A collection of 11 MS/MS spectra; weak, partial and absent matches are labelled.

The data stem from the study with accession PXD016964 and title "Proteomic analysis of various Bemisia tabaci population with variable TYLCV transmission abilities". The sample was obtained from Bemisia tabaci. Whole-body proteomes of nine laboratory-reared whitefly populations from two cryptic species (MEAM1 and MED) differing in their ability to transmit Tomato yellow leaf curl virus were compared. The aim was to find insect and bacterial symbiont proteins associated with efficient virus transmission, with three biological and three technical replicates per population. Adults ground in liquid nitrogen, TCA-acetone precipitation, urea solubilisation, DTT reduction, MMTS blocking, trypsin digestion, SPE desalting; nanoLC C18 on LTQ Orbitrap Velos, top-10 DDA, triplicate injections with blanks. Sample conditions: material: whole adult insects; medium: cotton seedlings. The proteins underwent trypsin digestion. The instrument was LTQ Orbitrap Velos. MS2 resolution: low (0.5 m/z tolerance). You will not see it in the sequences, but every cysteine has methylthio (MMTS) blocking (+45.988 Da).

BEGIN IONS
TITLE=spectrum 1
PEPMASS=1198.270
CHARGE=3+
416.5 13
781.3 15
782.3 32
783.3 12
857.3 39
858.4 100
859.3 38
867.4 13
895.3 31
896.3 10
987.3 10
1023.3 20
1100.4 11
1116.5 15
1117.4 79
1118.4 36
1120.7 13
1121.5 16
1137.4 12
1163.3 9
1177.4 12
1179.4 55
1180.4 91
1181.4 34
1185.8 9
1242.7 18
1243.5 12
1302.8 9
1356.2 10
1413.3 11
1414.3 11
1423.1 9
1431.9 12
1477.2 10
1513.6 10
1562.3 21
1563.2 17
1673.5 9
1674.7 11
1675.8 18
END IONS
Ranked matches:
  QILLGIQDLLNEPNIKDPAQ(deam)AEAYTIYCQNR selected as M+1 - weak, 45%
  QILLGIQDLLNEPNIKDPAQAEAYTIYCQNR selected as M+2 - very weak, 15%
  QILLGIQDLLNEPNIKDPAQAEAYTIYCQN(deam)R selected as M+1 - very weak, 10%
  Q(deam)ILLGIQDLLNEPNIKDPAQAEAYTIYCQNR selected as M+1 - very weak, 5%
Either deamidation, or the instrument picked a heavier isotope.
Interpreted peaks for the first candidate:
895.3 → y15 2+
1023.3 → y26 3+
1121.5 → y19 2+
1177.4 → y9
1185.8 → y20 2+
1356.2 → y23 2+
1513.6 → b27 2+
1674.7 → y14
1675.8 → y29 2+

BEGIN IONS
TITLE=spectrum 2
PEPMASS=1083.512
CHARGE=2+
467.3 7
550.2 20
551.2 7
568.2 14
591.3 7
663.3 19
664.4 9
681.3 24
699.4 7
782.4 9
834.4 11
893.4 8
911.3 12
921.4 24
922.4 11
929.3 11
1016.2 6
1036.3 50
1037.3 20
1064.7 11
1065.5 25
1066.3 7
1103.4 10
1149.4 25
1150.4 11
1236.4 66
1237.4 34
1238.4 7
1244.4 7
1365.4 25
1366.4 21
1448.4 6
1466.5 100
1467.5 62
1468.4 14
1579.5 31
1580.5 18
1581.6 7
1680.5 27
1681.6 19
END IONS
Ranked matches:
  EGGQLTITESLDSDQMEALK selected as M+1 - strong, 85%
Interpreted peaks:
568.2 → b6-H2O
591.3 → y5
681.3 → b7-H2O
699.4 → b7
782.4 → b8-H2O
834.4 → y7
911.3 → b9-H2O
921.4 → y8
922.4 → y8 isotope
929.3 → b9
1016.2 → b10
1036.3 → y9
1037.3 → y9 isotope
1149.4 → y10
1150.4 → y10 isotope
1236.4 → y11
1237.4 → y11 isotope
1244.4 → b12
1365.4 → y12
1366.4 → y12 isotope
1448.4 → y13-H2O
1466.5 → y13
1467.5 → y13 isotope
1579.5 → y14
1580.5 → y14 isotope
1680.5 → y15
1681.6 → y15 isotope

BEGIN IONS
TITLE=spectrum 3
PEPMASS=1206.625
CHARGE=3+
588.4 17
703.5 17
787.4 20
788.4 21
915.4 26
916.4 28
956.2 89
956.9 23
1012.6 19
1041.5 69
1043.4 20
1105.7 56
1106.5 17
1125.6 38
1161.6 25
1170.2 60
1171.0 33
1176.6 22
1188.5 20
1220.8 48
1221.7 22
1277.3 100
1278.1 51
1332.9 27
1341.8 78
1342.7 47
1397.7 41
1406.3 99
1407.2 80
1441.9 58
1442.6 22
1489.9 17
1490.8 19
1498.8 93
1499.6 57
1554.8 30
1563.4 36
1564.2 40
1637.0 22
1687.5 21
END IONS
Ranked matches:
  EITFENAEELTEEGLPFLILFHKPDDLQTVK selected as M+2 - very strong, 98%
Interpreted peaks:
588.4 → y5
703.5 → y6
915.4 → y8
956.2 → y16 2+
1012.6 → y17 2+
1041.5 → y18 2+
1043.4 → y9
1105.7 → y19 2+
1161.6 → y20-NH3 2+ or y20-H2O 2+
1170.2 → y20 2+
1220.8 → y21 2+
1277.3 → b11 or y22 2+
1332.9 → y23-H2O 2+ or y23-NH3 2+
1341.8 → y23 2+
1406.3 → y24 2+
1441.9 → y25 2+
1489.9 → y26-H2O 2+
1498.8 → y26 2+
1563.4 → y27 2+
1637.0 → y28 2+
1687.5 → y29 2+

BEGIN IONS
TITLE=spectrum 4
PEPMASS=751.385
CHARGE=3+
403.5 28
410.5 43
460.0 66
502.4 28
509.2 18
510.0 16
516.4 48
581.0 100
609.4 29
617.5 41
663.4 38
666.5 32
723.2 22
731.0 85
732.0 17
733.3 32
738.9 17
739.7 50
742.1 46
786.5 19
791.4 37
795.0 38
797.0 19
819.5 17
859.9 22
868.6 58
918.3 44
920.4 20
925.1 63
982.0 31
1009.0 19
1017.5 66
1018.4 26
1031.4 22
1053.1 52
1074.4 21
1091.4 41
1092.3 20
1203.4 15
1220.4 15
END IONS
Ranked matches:
  HKFYTLILTDPDFPTPESK selected as M+3 - moderate, 65%
Interpreted peaks:
403.5 → y7 2+
460.0 → y4
509.2 → y9 2+ or b8 2+
617.5 → y11 2+
723.2 → b12 2+
920.4 → y8
1009.0 → b17 2+
1017.5 → y9
1018.4 → y9 isotope

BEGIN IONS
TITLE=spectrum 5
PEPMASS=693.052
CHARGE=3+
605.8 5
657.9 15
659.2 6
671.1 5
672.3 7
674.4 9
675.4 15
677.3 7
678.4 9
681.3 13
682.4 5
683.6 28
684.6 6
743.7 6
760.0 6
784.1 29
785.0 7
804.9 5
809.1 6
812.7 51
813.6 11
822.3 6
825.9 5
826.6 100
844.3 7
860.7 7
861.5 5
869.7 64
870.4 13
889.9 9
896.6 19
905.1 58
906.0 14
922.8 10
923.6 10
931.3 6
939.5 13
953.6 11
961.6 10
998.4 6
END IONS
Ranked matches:
  GPIANGPMQTRPLVALLDGR selected as M+1 - strong, 95%
Interpreted peaks:
784.1 → y14 2+
809.1 → b16 2+
812.7 → y15 2+
869.7 → y16 2+
905.1 → y17 2+
953.6 → y9
961.6 → y18 2+

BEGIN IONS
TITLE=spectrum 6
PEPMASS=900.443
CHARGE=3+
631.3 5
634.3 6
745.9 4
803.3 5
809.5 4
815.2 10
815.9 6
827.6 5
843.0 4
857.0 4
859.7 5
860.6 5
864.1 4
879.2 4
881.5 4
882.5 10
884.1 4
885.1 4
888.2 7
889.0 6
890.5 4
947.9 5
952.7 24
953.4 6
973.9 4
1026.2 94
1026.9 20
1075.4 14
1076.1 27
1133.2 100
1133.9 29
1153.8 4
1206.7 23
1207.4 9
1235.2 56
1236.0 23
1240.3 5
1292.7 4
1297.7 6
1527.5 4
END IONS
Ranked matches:
  NDGFDVFNALDLMENKEFLEPLK selected as M+1 - strong, 85%
Interpreted peaks:
631.3 → b6-NH3
745.9 → y12 2+
803.3 → y13 2+
952.7 → y16 2+
1026.2 → y17 2+
1075.4 → b10-H2O or y18 2+
1133.2 → y19 2+
1206.7 → y20 2+
1235.2 → y21 2+
1292.7 → y22 2+

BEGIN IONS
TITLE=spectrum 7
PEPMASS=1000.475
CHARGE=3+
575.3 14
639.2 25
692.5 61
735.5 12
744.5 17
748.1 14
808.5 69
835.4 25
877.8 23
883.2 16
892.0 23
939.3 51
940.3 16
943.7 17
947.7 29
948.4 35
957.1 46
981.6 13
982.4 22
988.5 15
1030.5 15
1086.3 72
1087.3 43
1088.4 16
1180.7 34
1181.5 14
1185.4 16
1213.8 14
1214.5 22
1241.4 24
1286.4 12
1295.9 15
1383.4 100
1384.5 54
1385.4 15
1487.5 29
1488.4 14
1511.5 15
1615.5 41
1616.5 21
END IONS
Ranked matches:
  LEAGGGVHGNEGYFVQPTVFSNVTDTM(ox)R selected as M+1 - strong, 90%
Interpreted peaks:
639.2 → y5
692.5 → y12 2+
744.5 → b15 2+
808.5 → b16 2+
939.3 → y8
940.3 → y8 isotope
947.7 → b19-H2O 2+
957.1 → b19 2+
1030.5 → b20 2+
1086.3 → y9
1087.3 → y9 isotope
1180.7 → b23 2+
1185.4 → y10
1241.4 → b13
1286.4 → y11
1383.4 → y12
1384.5 → y12 isotope
1487.5 → b15
1488.4 → b15 isotope
1511.5 → y13
1615.5 → b16
1616.5 → b16 isotope

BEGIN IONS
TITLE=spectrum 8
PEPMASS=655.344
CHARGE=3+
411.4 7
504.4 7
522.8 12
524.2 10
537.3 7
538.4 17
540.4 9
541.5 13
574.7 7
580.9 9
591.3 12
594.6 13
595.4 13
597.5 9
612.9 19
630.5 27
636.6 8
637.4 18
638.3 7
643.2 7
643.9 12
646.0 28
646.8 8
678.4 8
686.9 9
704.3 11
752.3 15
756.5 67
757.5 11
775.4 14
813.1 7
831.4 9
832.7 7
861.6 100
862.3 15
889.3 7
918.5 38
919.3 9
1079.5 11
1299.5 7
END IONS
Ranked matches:
  LGQLEHPHYIAISNTNR selected as M+1 - very strong, 98%
Interpreted peaks:
504.4 → y4
524.2 → b5-NH3
538.4 → b9 2+
591.3 → y5
594.6 → y10 2+ or b10 2+
630.5 → b11 2+
643.2 → y11 2+
678.4 → b6
686.9 → b12 2+
704.3 → y6
775.4 → y7 or b7

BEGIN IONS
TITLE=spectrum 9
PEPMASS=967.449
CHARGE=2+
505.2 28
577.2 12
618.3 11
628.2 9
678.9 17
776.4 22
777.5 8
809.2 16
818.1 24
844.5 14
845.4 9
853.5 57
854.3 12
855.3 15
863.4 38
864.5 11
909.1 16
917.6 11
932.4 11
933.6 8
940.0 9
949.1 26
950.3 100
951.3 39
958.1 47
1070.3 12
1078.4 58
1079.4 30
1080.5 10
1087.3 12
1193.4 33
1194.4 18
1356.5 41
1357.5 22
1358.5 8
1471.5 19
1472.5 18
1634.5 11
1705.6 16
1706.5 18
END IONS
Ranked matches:
  VQAYDYDKSSGTISNER selected as M+1 - very strong, 99%
Interpreted peaks:
505.2 → y4
577.2 → b5
618.3 → y5
678.9 → y12 2+
776.4 → y7
777.5 → y7 isotope
818.1 → y14 2+
844.5 → y15-H2O 2+
853.5 → y15 2+
855.3 → b7
863.4 → y8
864.5 → y8 isotope
917.6 → y16 2+
932.4 → y9-H2O
933.6 → y9-H2O isotope
950.3 → y9
951.3 → y9 isotope
958.1 → prec-H2O 2+
1070.3 → b9
1078.4 → y10
1079.4 → y10 isotope
1193.4 → y11
1194.4 → y11 isotope
1356.5 → y12
1357.5 → y12 isotope
1471.5 → y13
1472.5 → y13 isotope
1634.5 → y14
1705.6 → y15
1706.5 → y15 isotope

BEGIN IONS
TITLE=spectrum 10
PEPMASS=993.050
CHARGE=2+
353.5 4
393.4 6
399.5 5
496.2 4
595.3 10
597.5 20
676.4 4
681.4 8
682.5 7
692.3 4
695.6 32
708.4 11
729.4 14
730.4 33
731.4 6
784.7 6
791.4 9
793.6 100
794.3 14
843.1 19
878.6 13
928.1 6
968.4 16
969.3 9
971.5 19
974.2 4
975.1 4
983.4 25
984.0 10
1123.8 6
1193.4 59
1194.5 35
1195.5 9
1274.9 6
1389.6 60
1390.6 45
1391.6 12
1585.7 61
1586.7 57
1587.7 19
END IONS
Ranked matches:
  EVAVPVPVPQPYPVHVEK selected as M+1 - very strong, 99%
Interpreted peaks:
496.2 → b5
595.3 → b6
597.5 → y10 2+
692.3 → b7
695.6 → y12 2+
708.4 → y6
791.4 → b8
793.6 → y14 2+
843.1 → y15 2+
878.6 → y16 2+
928.1 → y17 2+
968.4 → y8
969.3 → y8 isotope
983.4 → prec-H2O 2+
1193.4 → y10
1194.5 → y10 isotope
1389.6 → y12
1390.6 → y12 isotope
1585.7 → y14
1586.7 → y14 isotope

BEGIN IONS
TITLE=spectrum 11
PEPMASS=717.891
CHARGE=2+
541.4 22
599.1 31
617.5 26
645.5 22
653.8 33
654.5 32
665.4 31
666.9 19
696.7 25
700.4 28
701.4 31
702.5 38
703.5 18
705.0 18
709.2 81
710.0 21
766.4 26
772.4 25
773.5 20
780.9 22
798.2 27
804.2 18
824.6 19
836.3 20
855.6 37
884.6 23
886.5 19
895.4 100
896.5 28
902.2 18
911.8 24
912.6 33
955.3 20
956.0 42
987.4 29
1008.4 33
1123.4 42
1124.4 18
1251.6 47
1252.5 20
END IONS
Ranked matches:
  NYAVTLAEQ(deam)LGVR - very weak, 35%
  NYAVTLAEQLGVR selected as M+1 - very weak, 10%
Either deamidation, or the instrument picked a heavier isotope.
Interpreted peaks for the first candidate:
702.5 → y6
703.5 → y6 isotope
709.2 → prec-H2O 2+
886.5 → y8
987.4 → y9